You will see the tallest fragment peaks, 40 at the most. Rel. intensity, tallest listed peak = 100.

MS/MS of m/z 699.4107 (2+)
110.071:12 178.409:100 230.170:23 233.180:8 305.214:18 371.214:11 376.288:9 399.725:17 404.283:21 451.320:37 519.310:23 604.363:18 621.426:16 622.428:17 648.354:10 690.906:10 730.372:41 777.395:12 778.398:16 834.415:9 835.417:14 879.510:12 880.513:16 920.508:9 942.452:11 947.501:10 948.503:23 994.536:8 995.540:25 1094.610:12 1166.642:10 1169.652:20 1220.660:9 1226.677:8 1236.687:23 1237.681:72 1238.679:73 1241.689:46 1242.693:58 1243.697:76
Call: [TMTpro]-VDEEGLK[TMTpro]
Estimated probability: 0.99
Mods: a TMTpro tag on the N-terminus and a TMTpro tag on K7
Chemical formula: C49[13C]14H106N10[15N]4O20
Theoretical neutral mass: 1396.8059 Da
Bonds covered: 6 of 6
Protein match: Protein S100-A2 (S100A2, P29034)
Observed mass: 1396.807 Da
Matched peaks: [(451.320, "y1"), (519.310, "b2"), (404.283, "b1"), (305.214, "cleaved tag"), (621.426, "y3"), (777.395, "b4"), (879.510, "y5"), (648.354, "b3"), (947.501, "b6"), (834.415, "b5"), (376.288, "a1"), (994.536, "y6")]

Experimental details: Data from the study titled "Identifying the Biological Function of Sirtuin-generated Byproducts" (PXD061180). Sample organism: Homo sapiens. HCT116 NP-40 lysates treated 30 min with 1 mM metabolite or water, heated 48-58 °C, soluble fraction pooled, SP3 trypsin/LysC digestion, TMTpro labelling, basic RP fractionation (12 fractions), nanoLC-MS/MS on Orbitrap Fusion Lumos, HCD MS2. Proteins were proteolysed with trypsin. Mass spectrometer Orbitrap Fusion Lumos, fragmentation HCD.